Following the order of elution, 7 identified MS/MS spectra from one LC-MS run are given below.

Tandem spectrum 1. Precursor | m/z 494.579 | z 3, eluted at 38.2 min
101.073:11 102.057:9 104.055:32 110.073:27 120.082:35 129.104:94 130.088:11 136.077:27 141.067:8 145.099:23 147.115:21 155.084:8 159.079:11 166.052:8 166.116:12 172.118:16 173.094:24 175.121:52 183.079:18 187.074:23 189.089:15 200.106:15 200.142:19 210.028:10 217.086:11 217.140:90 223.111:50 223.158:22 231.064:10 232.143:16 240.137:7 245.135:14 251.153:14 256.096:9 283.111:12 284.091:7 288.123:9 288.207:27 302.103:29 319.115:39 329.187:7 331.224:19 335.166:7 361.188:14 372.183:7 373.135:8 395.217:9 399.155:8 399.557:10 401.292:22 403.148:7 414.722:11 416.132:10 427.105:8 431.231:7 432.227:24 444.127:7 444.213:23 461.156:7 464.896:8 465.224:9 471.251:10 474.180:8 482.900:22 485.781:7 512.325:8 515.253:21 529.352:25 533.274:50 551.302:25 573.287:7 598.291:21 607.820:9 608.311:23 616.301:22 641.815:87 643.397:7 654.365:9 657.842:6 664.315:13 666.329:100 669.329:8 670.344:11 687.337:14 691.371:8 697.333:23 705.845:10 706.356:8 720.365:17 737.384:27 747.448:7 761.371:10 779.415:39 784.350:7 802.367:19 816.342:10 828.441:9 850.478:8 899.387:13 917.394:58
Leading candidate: SEEKVFPMTAEGR with an M+1 precursor 0.98
Mods: none; Molecular formula: C63H101N17O22S; Calculated mass: 1479.7028 Da; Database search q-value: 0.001; Precursor neutral mass: 1480.715 Da (M+1 peak); Residues the ladder does not order: S1-E2, E3-F6
Peak annotations:
102.057 immonium E
104.055 immonium M
120.082 immonium F
175.121 y1
189.089 a2
217.086 b2
232.143 y2
361.188 y3
372.183 y7-H2O²⁺
432.227 y4
533.274 y5
616.301 b11-H2O²⁺
664.315 y6
720.365 b6
761.371 y7

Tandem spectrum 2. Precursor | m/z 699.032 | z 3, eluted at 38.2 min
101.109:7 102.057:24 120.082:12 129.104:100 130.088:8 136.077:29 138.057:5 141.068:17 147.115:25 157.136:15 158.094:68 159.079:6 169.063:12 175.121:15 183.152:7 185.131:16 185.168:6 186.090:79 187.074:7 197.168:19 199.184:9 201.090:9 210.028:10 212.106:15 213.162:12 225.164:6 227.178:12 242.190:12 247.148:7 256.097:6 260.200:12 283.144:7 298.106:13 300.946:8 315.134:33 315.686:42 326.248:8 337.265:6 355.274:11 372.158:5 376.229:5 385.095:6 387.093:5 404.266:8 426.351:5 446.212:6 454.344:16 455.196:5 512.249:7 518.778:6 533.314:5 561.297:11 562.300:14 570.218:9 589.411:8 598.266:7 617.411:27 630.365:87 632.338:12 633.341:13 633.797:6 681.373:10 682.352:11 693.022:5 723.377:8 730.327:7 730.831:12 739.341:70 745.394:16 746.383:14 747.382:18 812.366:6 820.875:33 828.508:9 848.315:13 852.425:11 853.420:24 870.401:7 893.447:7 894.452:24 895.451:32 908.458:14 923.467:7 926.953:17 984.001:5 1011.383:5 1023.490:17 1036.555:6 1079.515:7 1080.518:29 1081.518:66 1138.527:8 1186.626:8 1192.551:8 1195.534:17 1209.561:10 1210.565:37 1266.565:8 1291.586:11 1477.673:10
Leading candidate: KIIVYPNAGDDYDPETKR with an M+1 precursor 0.99
Mods: none; Molecular formula: C93H144N24O31; Calculated mass: 2093.0429 Da; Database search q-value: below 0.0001; Precursor neutral mass: 2094.074 Da (M+1 peak); Residues the ladder does not order: K1-I2, P6-N7, G9-D10, T16-K17
Peak annotations:
101.109 a1
102.057 immonium E
136.077 immonium Y
158.094 y1-NH3
175.121 y1
225.164 b2-NH3
242.190 b2
283.144 PNA internal
315.686 y5²⁺
326.248 IIV internal
337.265 b3-H2O
355.274 b3
376.229 IVY internal
404.266 y3
426.351 a4
446.212 YPNA internal
454.344 b4
455.196 PNAGD internal
512.249 y8²⁺
533.314 y4
589.411 a5
617.411 b5
630.365 y5
633.797 y11²⁺
693.022 precursor-NH3³⁺
730.831 y13-NH3²⁺
739.341 y13²⁺
745.394 y6
812.366 y14-NH3²⁺
820.875 y14²⁺
828.508 b7
870.401 y15²⁺
908.458 y7
926.953 y16²⁺
1023.490 y8
1186.626 b11
1195.534 y10
1266.565 y11
1477.673 y13

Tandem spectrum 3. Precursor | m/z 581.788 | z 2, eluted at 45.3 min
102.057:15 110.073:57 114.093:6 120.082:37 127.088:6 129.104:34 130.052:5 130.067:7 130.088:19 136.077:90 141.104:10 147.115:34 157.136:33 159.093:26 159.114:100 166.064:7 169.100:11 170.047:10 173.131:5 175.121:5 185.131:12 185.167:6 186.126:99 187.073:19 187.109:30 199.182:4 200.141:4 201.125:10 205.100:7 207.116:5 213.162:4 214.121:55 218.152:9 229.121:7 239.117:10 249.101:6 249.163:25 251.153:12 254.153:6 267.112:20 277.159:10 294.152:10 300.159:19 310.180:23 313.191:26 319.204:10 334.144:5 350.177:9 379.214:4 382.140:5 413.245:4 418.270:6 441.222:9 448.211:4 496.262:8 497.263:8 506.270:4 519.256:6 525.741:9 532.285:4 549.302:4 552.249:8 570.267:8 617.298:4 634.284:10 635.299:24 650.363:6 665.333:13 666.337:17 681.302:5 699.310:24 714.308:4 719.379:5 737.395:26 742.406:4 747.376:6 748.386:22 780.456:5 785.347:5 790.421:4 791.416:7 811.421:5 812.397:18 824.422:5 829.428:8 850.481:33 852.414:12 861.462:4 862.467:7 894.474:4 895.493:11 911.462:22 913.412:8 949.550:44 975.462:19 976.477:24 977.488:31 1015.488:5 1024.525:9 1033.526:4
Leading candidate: SVYLEEFM(+15.99)K with an M+1 precursor 0.99
Mods: oxidation on M8; Molecular formula: C53H80N10O17S; Calculated mass: 1160.5424 Da; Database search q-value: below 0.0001; Precursor neutral mass: 1161.561 Da (M+1 peak); Residues the ladder does not order: S1-V2
Peak annotations:
102.057 immonium E
120.082 immonium F
129.104 y1-H2O
130.088 y1-NH3
136.077 immonium Y
147.115 y1
159.114 a2
169.100 b2-H2O
187.109 b2
294.152 y2
350.177 b3
441.222 y3
506.270 y4-CH4SO
570.267 y4
681.302 y5-H2O
699.310 y5
812.397 y6
911.462 y7-CH4SO
975.462 y7

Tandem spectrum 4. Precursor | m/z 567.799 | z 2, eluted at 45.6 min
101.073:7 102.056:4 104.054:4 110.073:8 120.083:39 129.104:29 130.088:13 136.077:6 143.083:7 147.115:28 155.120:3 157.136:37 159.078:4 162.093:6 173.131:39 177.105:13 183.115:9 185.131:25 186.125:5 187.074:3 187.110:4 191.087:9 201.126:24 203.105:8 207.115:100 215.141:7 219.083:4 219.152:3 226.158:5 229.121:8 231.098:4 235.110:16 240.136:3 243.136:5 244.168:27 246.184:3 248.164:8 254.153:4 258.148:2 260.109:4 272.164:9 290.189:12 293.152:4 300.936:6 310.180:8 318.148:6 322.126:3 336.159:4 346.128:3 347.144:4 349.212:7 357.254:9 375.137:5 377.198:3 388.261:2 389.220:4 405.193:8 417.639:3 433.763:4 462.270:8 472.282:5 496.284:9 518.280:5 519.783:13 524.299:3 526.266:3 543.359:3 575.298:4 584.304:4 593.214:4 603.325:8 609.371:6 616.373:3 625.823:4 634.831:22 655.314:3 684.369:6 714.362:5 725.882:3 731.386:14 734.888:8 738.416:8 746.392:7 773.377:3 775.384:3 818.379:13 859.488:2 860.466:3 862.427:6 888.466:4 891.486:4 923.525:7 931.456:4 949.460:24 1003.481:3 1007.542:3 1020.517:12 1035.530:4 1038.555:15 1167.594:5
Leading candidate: LASMQMDLPK with an M+1 precursor 0.99
Mods: none; Molecular formula: C48H84N12O15S2; Calculated mass: 1132.5621 Da; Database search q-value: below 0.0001; Precursor neutral mass: 1133.583 Da (M+1 peak); Residues the ladder does not order: L1-A2
Peak annotations:
101.073 immonium Q
104.054 immonium M
129.104 y1-H2O
130.088 y1-NH3
147.115 y1
157.136 a2
185.131 b2
226.158 y2-H2O
244.168 y2
254.153 b3-H2O
272.164 b3
347.144 SMQ internal
357.254 y3
375.137 QMD internal
472.282 y4
603.325 y5
714.362 y6-NH3
731.386 y6
862.427 y7
931.456 y8-H2O
949.460 y8

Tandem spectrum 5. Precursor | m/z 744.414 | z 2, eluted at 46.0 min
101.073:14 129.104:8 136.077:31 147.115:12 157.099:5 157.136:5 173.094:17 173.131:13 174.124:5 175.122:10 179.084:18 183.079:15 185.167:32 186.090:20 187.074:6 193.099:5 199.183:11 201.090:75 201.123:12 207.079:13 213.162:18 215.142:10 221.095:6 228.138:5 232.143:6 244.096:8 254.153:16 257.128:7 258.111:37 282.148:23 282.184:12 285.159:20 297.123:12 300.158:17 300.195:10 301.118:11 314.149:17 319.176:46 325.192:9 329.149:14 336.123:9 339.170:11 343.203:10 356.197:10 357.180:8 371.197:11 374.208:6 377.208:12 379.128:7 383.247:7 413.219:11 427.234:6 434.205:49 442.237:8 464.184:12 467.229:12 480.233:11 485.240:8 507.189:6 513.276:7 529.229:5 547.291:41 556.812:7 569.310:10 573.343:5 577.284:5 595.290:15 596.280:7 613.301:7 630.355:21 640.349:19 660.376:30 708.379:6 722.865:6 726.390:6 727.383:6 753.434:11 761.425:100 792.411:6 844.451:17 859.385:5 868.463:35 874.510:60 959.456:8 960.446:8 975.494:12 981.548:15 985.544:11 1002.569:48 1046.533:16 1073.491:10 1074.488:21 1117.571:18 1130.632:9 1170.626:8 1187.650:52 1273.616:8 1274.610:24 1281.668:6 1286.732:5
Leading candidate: EAVGQQITLIDSGR with an M+1 precursor 0.90
Mods: none; Molecular formula: C62H107N19O23; Calculated mass: 1485.7787 Da; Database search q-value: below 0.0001; Precursor neutral mass: 1486.813 Da (M+1 peak); Residues the ladder does not order: E1-A2
Peak annotations:
101.073 immonium Q
129.104 VG-CO internal
157.099 VG internal
173.094 a2
175.122 y1
183.079 b2-H2O
186.090 GQ internal
201.090 b2
215.142 IT internal
228.138 AVG internal
232.143 y2
257.128 QQ internal
282.148 b3-H2O
285.159 VGQ internal
300.158 b3
314.149 GQQ internal
319.176 y3
325.192 QIT-H2O internal
339.170 b4-H2O
343.203 QIT internal
356.197 AVGQ internal
357.180 b4
413.219 VGQQ internal
427.234 GQQI internal
434.205 y4
467.229 b5-H2O
485.240 b5
547.291 y5
556.812 y10-H2O²⁺
595.290 b6-H2O
596.280 b6-NH3
613.301 b6
660.376 y6
708.379 b7-H2O
726.390 b7
761.425 y7
874.510 y8
985.544 y9-NH3
1002.569 y9
1130.632 y10
1170.626 y11-NH3
1187.650 y11
1286.732 y12

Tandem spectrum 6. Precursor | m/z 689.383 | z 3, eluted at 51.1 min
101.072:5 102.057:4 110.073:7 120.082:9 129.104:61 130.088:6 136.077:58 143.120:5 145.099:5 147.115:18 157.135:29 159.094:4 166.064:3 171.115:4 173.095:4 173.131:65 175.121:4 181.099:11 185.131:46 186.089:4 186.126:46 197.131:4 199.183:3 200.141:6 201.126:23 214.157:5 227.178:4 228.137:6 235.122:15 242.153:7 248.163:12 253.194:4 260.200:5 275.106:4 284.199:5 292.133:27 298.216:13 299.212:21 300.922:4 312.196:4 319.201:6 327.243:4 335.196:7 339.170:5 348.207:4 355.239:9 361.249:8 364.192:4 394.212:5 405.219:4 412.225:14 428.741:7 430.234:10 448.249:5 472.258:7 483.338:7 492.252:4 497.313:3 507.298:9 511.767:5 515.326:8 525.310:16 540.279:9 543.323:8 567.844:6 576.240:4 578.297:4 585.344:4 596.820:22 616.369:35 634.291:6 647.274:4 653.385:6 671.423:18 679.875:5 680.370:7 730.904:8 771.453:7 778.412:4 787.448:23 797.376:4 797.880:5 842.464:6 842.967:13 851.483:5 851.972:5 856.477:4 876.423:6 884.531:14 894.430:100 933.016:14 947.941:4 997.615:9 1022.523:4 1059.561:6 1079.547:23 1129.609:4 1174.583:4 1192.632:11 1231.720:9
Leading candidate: SLYQLNDPHILSVIHSTK with an M+1 precursor 0.99
Mods: none; Molecular formula: C93H149N25O28; Calculated mass: 2064.1004 Da; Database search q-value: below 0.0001; Precursor neutral mass: 2065.127 Da (M+1 peak); Residues the ladder does not order: S1-L2, N6-D7, S12-V13
Peak annotations:
101.072 immonium Q
110.073 immonium H
129.104 y1-H2O
130.088 y1-NH3
136.077 immonium Y
147.115 y1
173.131 a2
201.126 b2
248.163 y2
335.196 y3
348.207 PHI internal
364.192 b3
405.219 LYQ internal
472.258 y4
492.252 b4
567.844 y10²⁺
585.344 y5
616.369 y11²⁺
730.904 y13²⁺
771.453 y7
787.448 y14²⁺
842.967 y15-NH3²⁺
851.483 y15²⁺
884.531 y8
933.016 y16²⁺
997.615 y9
1231.720 y11

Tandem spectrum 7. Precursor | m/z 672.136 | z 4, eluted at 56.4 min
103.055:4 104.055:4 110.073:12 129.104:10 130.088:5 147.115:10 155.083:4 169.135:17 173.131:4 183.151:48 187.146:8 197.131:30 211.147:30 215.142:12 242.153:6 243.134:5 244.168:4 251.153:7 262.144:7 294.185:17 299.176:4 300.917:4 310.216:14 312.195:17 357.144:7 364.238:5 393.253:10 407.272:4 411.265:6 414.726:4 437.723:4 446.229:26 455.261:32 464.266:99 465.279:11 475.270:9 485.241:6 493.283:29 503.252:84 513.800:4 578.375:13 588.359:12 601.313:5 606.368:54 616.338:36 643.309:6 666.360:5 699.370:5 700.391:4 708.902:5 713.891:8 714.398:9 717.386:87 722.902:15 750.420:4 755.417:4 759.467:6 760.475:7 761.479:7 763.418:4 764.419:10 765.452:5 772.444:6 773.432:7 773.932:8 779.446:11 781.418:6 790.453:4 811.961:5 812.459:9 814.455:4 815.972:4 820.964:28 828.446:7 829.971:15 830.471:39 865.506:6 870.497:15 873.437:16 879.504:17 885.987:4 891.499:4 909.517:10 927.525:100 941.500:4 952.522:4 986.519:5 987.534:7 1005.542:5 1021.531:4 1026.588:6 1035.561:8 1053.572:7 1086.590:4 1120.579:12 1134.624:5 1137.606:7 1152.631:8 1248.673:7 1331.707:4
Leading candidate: ELLHLPSTNDKPVITVPLTLGPSDK with an M+1 precursor 0.99
Mods: none; Molecular formula: C121H202N30O38; Calculated mass: 2683.4796 Da; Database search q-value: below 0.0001; Precursor neutral mass: 2684.515 Da (M+1 peak); Residues the ladder does not order: E1-L2, L3-H4, P6-S7, P12-V13, P22-S23
Peak annotations:
110.073 immonium H
129.104 y1-H2O
130.088 y1-NH3
147.115 y1
155.083 GP internal
169.135 PV-CO internal
183.151 LP-CO internal
197.131 PV internal
211.147 LP internal
215.142 a2
243.134 b2
251.153 LH internal
262.144 y2
294.185 PLT-H2O internal
310.216 PVI internal
312.195 PLT internal
357.144 GPSD internal
364.238 LLH internal
411.265 PVIT internal
446.229 y4
455.261 y9-H2O²⁺
464.266 y9²⁺
475.270 b4-H2O
485.241 y5-H2O
493.283 b4
503.252 y5
513.800 y10²⁺
578.375 a5
588.359 b5-H2O
606.368 b5
616.338 y6
643.309 PSTNDK internal
699.370 y7-H2O
713.891 b13-H2O²⁺
714.398 b13-H2O²⁺ 13C
717.386 y7
722.902 b13²⁺
772.444 b7-H2O
779.446 b14²⁺
790.453 b7
812.459 y8-H2O
820.964 b15-H2O²⁺
829.971 b15²⁺
830.471 y8
870.497 b16-H2O²⁺
879.504 b16²⁺
891.499 b8
909.517 y9-H2O
927.525 y9
987.534 b9-H2O
1005.542 b9
1026.588 y10
1120.579 b10
1248.673 b11

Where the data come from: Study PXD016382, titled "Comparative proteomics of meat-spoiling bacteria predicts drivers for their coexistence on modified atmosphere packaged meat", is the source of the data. Recorded for this sample: material: bacterial cells; medium: meat simulation medium; time: exponential growth phase. The peptides result from digestion with trypsin. For these measurements the instrument was Q Exactive HF-X and fragmentation was done by HCD.